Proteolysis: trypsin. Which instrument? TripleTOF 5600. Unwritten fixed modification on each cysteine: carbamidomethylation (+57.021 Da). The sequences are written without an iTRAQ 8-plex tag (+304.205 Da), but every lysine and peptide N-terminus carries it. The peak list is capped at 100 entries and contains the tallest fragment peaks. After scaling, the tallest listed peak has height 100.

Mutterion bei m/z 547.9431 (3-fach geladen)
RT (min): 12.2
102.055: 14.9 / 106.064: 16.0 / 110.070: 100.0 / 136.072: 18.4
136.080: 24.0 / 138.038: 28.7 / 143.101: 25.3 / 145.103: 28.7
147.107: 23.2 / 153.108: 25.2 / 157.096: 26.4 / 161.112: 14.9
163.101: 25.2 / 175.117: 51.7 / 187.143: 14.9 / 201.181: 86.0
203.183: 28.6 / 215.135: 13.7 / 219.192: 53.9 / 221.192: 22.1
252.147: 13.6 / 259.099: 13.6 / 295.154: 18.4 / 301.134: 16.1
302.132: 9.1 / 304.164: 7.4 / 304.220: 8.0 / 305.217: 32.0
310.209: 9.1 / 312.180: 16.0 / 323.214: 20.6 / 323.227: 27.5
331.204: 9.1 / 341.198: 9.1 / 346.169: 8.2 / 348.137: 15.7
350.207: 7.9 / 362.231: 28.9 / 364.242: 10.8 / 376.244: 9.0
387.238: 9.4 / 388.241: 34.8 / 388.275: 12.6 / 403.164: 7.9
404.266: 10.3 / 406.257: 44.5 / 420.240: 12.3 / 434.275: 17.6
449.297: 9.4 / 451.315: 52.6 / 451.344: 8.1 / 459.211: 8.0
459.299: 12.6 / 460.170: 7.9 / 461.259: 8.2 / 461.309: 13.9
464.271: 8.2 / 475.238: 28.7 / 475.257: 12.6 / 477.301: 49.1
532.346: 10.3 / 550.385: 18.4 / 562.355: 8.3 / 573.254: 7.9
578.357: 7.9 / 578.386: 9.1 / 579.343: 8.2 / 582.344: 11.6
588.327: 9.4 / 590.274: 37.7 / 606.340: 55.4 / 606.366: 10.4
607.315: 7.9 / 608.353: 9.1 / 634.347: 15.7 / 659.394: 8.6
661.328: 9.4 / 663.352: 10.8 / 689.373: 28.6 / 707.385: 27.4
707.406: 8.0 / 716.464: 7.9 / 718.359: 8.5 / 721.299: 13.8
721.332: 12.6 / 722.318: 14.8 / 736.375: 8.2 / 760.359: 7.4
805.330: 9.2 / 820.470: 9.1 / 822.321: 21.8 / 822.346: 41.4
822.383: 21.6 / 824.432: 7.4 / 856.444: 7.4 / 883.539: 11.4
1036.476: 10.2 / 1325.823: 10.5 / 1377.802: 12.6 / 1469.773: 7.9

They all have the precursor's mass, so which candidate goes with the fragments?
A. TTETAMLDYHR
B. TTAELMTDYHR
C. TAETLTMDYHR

C

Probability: 99%
Peak labels:
175.12 → y1+
312.18 → y2+
475.24 → y3+
590.27 → y4+
721.30 → y5+
822.35 → y6+
1036.48 → y8+
406.26 → b1+
477.30 → b2+
606.34 → b3+
707.39 → b4+
820.47 → b5+
295.15 → y2-NH3+
805.33 → y6-NH3+
403.16 → y6-NH3++
459.21 → y7-H2O++
588.33 → b3-H2O+
689.37 → b4-H2O+
449.30 → a2+
302.13 → internal AET
102.06 → imm E
110.07 → imm H
136.07 → imm Y